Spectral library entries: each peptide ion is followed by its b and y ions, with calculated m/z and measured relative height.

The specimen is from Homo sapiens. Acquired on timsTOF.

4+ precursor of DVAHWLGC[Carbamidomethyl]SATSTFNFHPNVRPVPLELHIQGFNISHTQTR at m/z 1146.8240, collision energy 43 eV
1) 423.199 : 87 (b4)
2) 609.278 : 97 (b5)
3) 722.362 : 75 (b6)
4) 729.364 : 88 (y6)
5) 826.437 : 94 (y14++)
6) 939.414 : 78 (b8)
7) 1094.087 : 13 (y19++)
8) 1121.510 : 87 (b20++)
9) 1288.639 : 100 (y11)

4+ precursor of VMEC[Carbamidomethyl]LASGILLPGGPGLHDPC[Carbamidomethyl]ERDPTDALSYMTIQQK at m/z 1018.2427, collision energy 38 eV
1) 360.159 : 90 (b3)
2) 403.230 : 52 (y3)
3) 520.189 : 57 (b4)
4) 633.273 : 73 (b5)
5) 704.311 : 100 (b6)
6) 791.343 : 77 (b7)
7) 1187.616 : 70 (b11)
8) 1498.716 : 12 (y27++)

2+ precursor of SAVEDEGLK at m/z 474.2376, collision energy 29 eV
1) 258.145 : 5 (b3)
2) 260.197 : 3 (y2)
3) 317.218 : 10 (y3)
4) 387.187 : 4 (b4)
5) 446.261 : 27 (y4)
6) 502.214 : 11 (b5)
7) 561.288 : 33 (y5)
8) 631.257 : 1 (b6)
9) 688.278 : 3 (b7)
10) 690.330 : 100 (y6)
11) 789.399 : 81 (y7)
12) 860.436 : 9 (y8)

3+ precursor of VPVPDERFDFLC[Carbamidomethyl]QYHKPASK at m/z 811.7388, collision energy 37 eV
1) 296.197 : 33 (b3)
2) 402.235 : 51 (y4)
3) 530.330 : 17 (y5)
4) 667.389 : 7 (y6)
5) 747.364 : 39 (y12++)
6) 898.949 : 40 (y14++)
7) 940.489 : 5 (b8)
8) 952.443 : 100 (b15++)
9) 958.510 : 31 (y8)
10) 1020.983 : 18 (y16++)
11) 1055.516 : 35 (b9)
12) 1069.510 : 36 (y17++)
13) 1118.541 : 14 (y9)
14) 1119.044 : 74 (y18++)
15) 1167.570 : 41 (y19++)

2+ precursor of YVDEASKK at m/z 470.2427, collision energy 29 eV
1) 263.139 : 7 (b2)
2) 275.208 : 7 (y2)
3) 362.240 : 17 (y3)
4) 378.166 : 6 (b3)
5) 433.277 : 24 (y4)
6) 507.209 : 9 (b4)
7) 562.320 : 20 (y5)
8) 677.346 : 100 (y6)
9) 776.415 : 34 (y7)

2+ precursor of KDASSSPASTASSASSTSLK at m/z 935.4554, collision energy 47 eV
1) 315.166 : 70 (b3)
2) 576.262 : 93 (b6)
3) 744.352 : 37 (b8)
4) 780.410 : 64 (y8)
5) 867.442 : 77 (y9)
6) 938.479 : 49 (y10)
7) 1039.527 : 100 (y11)
8) 1126.559 : 46 (y12)
9) 1335.602 : 27 (b15)
10) 1381.681 : 49 (y15)

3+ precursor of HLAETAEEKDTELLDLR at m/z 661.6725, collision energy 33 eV
1) 251.150 : 49 (b2)
2) 288.203 : 80 (y2)
3) 403.230 : 45 (y3)
4) 451.230 : 32 (b4)
5) 516.314 : 37 (y4)
6) 552.278 : 33 (b5)
7) 562.765 : 100 (b10++)
8) 616.330 : 99 (y10++)
9) 629.398 : 59 (y5)
10) 734.352 : 35 (b13++)
11) 758.441 : 38 (y6)
12) 766.894 : 60 (y13++)
13) 848.407 : 64 (b15++)
14) 859.488 : 49 (y7)
15) 866.934 : 83 (y15++)
16) 881.400 : 76 (b8)
17) 974.515 : 22 (y8)
18) 1009.495 : 54 (b9)

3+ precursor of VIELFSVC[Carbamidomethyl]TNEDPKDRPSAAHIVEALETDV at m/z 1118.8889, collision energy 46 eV
1) 213.160 : 60 (b2)
2) 334.161 : 48 (y3)
3) 342.202 : 98 (b3)
4) 455.286 : 69 (b4)
5) 463.203 : 56 (y4)
6) 576.288 : 77 (y5)
7) 602.355 : 28 (b5)
8) 647.325 : 35 (y6)
9) 689.387 : 51 (b6)
10) 776.367 : 57 (y7)
11) 788.455 : 22 (b7)
12) 948.486 : 28 (b8)
13) 974.510 : 56 (y18++)
14) 1049.534 : 34 (b9)
15) 1153.567 : 95 (y21++)
16) 1184.073 : 75 (b21++)
17) 1204.090 : 27 (y22++)
18) 1284.106 : 25 (y23++)
19) 1333.640 : 100 (y24++)
20) 1377.156 : 47 (y25++)
21) 1407.646 : 56 (b12)
22) 1450.690 : 39 (y26++)
23) 1451.738 : 93 (y14)
24) 1571.754 : 61 (y28++)

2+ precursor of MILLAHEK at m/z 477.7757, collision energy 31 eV
1) 358.216 : 21 (b3)
2) 413.214 : 83 (y3)
3) 484.251 : 100 (y4)
4) 597.336 : 52 (y5)
5) 710.420 : 46 (y6)
6) 823.504 : 32 (y7)